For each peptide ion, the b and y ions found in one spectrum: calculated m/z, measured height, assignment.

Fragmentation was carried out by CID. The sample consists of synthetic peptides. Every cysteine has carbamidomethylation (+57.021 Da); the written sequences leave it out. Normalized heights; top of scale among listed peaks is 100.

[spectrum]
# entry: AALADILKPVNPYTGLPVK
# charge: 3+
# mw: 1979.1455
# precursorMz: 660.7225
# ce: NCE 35
mass/charge & abundance [%] & Ion \\
246.181 & 1 & y2 \\
256.166 & 9 & b3 \\
257.173 & 1 & y5^2 \\
307.697 & 1 & y6^2 \\
327.203 & 9 & b4 \\
343.234 & 7 & y3 \\
389.229 & 1 & y7^2 \\
398.750 & 1 & b8^2 \\
437.755 & 49 & y8^2 \\
442.230 & 10 & b5 \\
447.276 & 1 & b9^2 \\
456.318 & 1 & y4 \\
494.777 & 11 & y9^2 \\
496.811 & 1 & b10^2 \\
513.340 & 9 & y5 \\
544.311 & 1 & y10^2 \\
553.832 & 8 & b11^2 \\
555.314 & 30 & b6 \\
592.837 & 35 & y11^2 \\
602.358 & 4 & b12^2 \\
614.387 & 25 & y6 \\
656.885 & 1 & y12^2 \\
668.398 & 17 & b7 \\
713.427 & 83 & y13^2 \\
762.925 & 1 & b15^2 \\
777.451 & 5 & y7 \\
796.493 & 13 & b8 \\
819.467 & 8 & b16^2 \\
827.482 & 100 & y15^2 \\
863.001 & 72 & y16^2 \\
874.503 & 34 & y8 \\
893.545 & 1 & b9 \\
919.543 & 27 & y17^2 \\
955.062 & 2 & y18^2 \\
988.546 & 6 & y9 \\
992.614 & 7 & b10 \\
1087.615 & 1 & y10 \\
1106.657 & 18 & b11 \\
1184.667 & 4 & y11 \\
1312.762 & 1 & y12 \\
1366.773 & 1 & b13 \\
1524.842 & 1 & b15 \\

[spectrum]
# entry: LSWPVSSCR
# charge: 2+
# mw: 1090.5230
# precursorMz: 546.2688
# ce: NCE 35
mass/charge & abundance [%] & Ion \\
175.119 & 1 & y1 \\
201.123 & 2 & b2 \\
255.110 & 1 & y4^2 \\
335.150 & 1 & y2 \\
353.171 & 6 & y6^2 \\
387.203 & 6 & b3 \\
422.182 & 4 & y3 \\
446.211 & 93 & y7^2 \\
484.255 & 2 & b4 \\
489.727 & 2 & y8^2 \\
509.214 & 9 & y4 \\
583.324 & 3 & b5 \\
608.282 & 4 & y5 \\
670.356 & 1 & b6 \\
705.335 & 100 & y6 \\
757.388 & 1 & b7 \\
891.414 & 7 & y7 \\
917.419 & 1 & b8 \\
978.446 & 1 & y8 \\

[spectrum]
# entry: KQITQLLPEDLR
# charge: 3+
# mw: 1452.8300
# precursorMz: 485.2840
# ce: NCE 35
mass/charge & abundance [%] & Ion \\
175.119 & 1 & y1 \\
202.119 & 1 & y3^2 \\
236.150 & 1 & b4^2 \\
257.161 & 1 & b2 \\
288.203 & 3 & y2 \\
300.179 & 1 & b5^2 \\
315.166 & 37 & y5^2 \\
356.721 & 10 & b6^2 \\
370.245 & 2 & b3 \\
371.708 & 4 & y6^2 \\
403.230 & 1 & y3 \\
413.263 & 66 & b7^2 \\
428.250 & 1 & y7^2 \\
461.790 & 1 & b8^2 \\
471.293 & 29 & b4 \\
492.280 & 1 & y8^2 \\
526.311 & 1 & b9^2 \\
532.273 & 2 & y4 \\
583.824 & 1 & b10^2 \\
599.346 & 3 & y10^2 \\
599.351 & 3 & b5 \\
629.325 & 100 & y5 \\
640.366 & 1 & b11^2 \\
663.375 & 1 & y11^2 \\
712.435 & 23 & b6 \\
742.409 & 2 & y6 \\
825.519 & 16 & b7 \\
855.493 & 1 & y7 \\
922.572 & 1 & b8 \\
1051.615 & 1 & b9 \\

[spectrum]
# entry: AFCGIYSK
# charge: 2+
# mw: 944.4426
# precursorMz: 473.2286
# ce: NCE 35
mass/charge & abundance [%] & Ion \\
147.113 & 1 & y1 \\
219.113 & 26 & b2 \\
234.145 & 4 & y2 \\
255.650 & 1 & y4^2 \\
284.160 & 1 & y5^2 \\
364.176 & 25 & y6^2 \\
379.143 & 24 & b3 \\
397.208 & 11 & y3 \\
436.165 & 1 & b4 \\
437.710 & 10 & y7^2 \\
510.292 & 1 & y4 \\
549.249 & 7 & b5 \\
567.314 & 41 & y5 \\
712.312 & 5 & b6 \\
727.344 & 100 & y6 \\
799.344 & 11 & b7 \\
874.413 & 1 & y7 \\

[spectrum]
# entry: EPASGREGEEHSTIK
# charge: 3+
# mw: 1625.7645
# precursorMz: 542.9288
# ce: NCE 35
mass/charge & abundance [%] & Ion \\
147.113 & 1 & y1 \\
181.126 & 7 & y3^2 \\
224.642 & 1 & y4^2 \\
227.103 & 2 & b2 \\
260.197 & 4 & y2 \\
293.171 & 31 & y5^2 \\
298.140 & 2 & b3 \\
357.693 & 63 & y6^2 \\
361.245 & 6 & y3 \\
364.172 & 1 & b7^2 \\
385.172 & 3 & b4 \\
392.683 & 1 & b8^2 \\
422.214 & 3 & y7^2 \\
442.193 & 5 & b5 \\
448.277 & 35 & y4 \\
450.725 & 82 & y8^2 \\
457.204 & 3 & b9^2 \\
515.246 & 8 & y9^2 \\
585.336 & 29 & y5 \\
590.255 & 4 & b11^2 \\
593.297 & 10 & y10^2 \\
598.294 & 4 & b6 \\
621.807 & 56 & y11^2 \\
633.771 & 2 & b12^2 \\
665.323 & 64 & y12^2 \\
684.295 & 4 & b13^2 \\
700.842 & 100 & y13^2 \\
714.378 & 27 & y6 \\
727.337 & 3 & b7 \\
740.837 & 43 & b14^2 \\
784.358 & 1 & b8 \\
843.421 & 4 & y7 \\
900.442 & 4 & y8 \\
913.401 & 1 & b9 \\
1029.485 & 1 & y9 \\
1042.444 & 1 & b10 \\
1179.503 & 1 & b11 \\

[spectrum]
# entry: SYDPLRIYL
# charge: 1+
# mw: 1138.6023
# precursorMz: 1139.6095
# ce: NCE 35
mass/charge & abundance [%] & Ion \\
366.130 & 1 & b3 \\
463.182 & 1 & b4 \\
564.350 & 1 & y4 \\
576.266 & 1 & b5 \\
677.434 & 1 & y5 \\
732.367 & 2 & b6 \\
774.487 & 100 & y6 \\
845.452 & 1 & b7 \\
889.514 & 1 & y7 \\
1008.515 & 2 & b8 \\
1052.578 & 1 & y8 \\

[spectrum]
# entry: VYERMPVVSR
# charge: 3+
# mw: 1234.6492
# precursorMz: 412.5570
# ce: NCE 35
mass/charge & abundance [%] & Ion \\
175.119 & 1 & y1 \\
181.113 & 1 & y3^2 \\
262.151 & 3 & y2 \\
263.139 & 14 & b2 \\
274.645 & 1 & b4^2 \\
279.174 & 12 & y5^2 \\
340.165 & 4 & b5^2 \\
344.694 & 1 & y6^2 \\
361.219 & 19 & y3 \\
388.692 & 7 & b6^2 \\
392.182 & 1 & b3 \\
422.745 & 6 & y7^2 \\
438.226 & 10 & b7^2 \\
460.288 & 5 & y4 \\
487.266 & 100 & y8^2 \\
487.760 & 52 & b8^2 \\
531.276 & 1 & b9^2 \\
548.283 & 1 & b4 \\
557.341 & 8 & y5 \\
568.798 & 37 & y9^2 \\
679.323 & 7 & b5 \\
688.381 & 1 & y6 \\
776.376 & 1 & b6 \\
875.444 & 1 & b7 \\

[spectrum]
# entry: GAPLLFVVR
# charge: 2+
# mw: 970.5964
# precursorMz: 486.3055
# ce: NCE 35
mass/charge & abundance [%] & Ion \\
175.119 & 1 & y1 \\
226.119 & 1 & b3 \\
274.187 & 3 & y2 \\
317.208 & 1 & y5^2 \\
339.203 & 2 & b4 \\
373.256 & 3 & y3 \\
422.276 & 100 & y7^2 \\
452.287 & 12 & b5 \\
457.795 & 1 & y8^2 \\
520.324 & 14 & y4 \\
599.355 & 3 & b6 \\
633.408 & 5 & y5 \\
698.424 & 4 & b7 \\
746.492 & 1 & y6 \\
797.492 & 3 & b8 \\
843.545 & 2 & y7 \\

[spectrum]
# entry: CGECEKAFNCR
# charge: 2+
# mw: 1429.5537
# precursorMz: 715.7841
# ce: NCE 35
mass/charge & abundance [%] & Ion \\
218.059 & 2 & b2 \\
334.153 & 1 & y5^2 \\
335.150 & 7 & y2 \\
347.102 & 22 & b3 \\
398.200 & 2 & y6^2 \\
418.157 & 3 & b7^2 \\
449.193 & 26 & y3 \\
462.721 & 1 & y7^2 \\
507.133 & 8 & b4 \\
542.737 & 28 & y8^2 \\
596.261 & 62 & y4 \\
607.258 & 11 & y9^2 \\
628.728 & 2 & b10^2 \\
636.175 & 29 & b5 \\
667.298 & 100 & y5 \\
764.270 & 10 & b6 \\
795.393 & 53 & y6 \\
835.307 & 14 & b7 \\
924.436 & 23 & y7 \\
982.376 & 14 & b8 \\
1084.466 & 25 & y8 \\
1096.419 & 5 & b9 \\
1213.509 & 4 & y9 \\
1256.449 & 3 & b10 \\
1270.530 & 1 & y10 \\

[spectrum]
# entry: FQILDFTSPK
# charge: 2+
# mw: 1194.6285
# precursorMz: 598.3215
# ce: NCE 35
mass/charge & abundance [%] & Ion \\
244.166 & 3 & y2 \\
276.134 & 58 & b2 \\
331.198 & 10 & y3 \\
347.674 & 1 & y6^2 \\
389.218 & 22 & b3 \\
404.216 & 1 & y7^2 \\
432.245 & 3 & y4 \\
460.758 & 1 & y8^2 \\
502.302 & 6 & b4 \\
524.787 & 3 & y9^2 \\
579.314 & 8 & y5 \\
617.329 & 3 & b5 \\
694.341 & 23 & y6 \\
764.398 & 2 & b6 \\
807.425 & 64 & y7 \\
865.445 & 6 & b7 \\
920.509 & 100 & y8 \\
952.477 & 2 & b8 \\
1048.567 & 1 & y9 \\
1049.530 & 1 & b9 \\